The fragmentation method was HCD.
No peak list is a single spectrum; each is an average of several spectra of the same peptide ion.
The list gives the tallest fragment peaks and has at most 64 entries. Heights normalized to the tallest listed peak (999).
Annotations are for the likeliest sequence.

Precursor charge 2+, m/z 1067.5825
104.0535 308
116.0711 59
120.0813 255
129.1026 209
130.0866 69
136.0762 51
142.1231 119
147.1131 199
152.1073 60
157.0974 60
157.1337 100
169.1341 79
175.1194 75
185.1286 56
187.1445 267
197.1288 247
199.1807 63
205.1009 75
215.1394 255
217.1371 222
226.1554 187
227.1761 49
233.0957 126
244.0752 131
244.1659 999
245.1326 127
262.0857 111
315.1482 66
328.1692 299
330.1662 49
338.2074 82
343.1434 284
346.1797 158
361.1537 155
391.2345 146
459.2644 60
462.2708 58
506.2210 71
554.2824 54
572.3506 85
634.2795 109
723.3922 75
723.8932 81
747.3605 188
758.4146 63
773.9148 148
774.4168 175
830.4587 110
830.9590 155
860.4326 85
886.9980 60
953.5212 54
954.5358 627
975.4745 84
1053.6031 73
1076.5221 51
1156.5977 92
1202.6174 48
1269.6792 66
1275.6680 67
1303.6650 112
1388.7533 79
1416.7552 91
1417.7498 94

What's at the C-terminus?
Lysine, i.e. K.

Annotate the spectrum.
mz,ion
147.1131,y1
244.1659,y2
391.2345,y3
462.2708,y4
1388.7533,y12
723.3922,y13^2+
773.9148,y14^2+
830.4587,y15^2+
886.9980,y16^2+
215.1394,b2
1076.5221,b10
129.1026,y1-H2O
130.0866,y1-NH3
226.1554,y2-H2O
197.1288,b2-H2O
187.1445,a2
104.0535,imm M
120.0813,imm F
723.8932,y13^2+ 13C
774.4168,y14^2+ 13C
830.9590,y15^2+ 13C

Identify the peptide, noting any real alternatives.
LTM[+15.9949]LLTGTDNIRDVIAFPK [very strong]

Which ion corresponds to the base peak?
The peak at m/z 244.1659 is assigned to y2, which represents the last 2 residues (PK), charge 1+.

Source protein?
Aspartate--tRNA ligase (aspS, P21889), residues 538 to 556.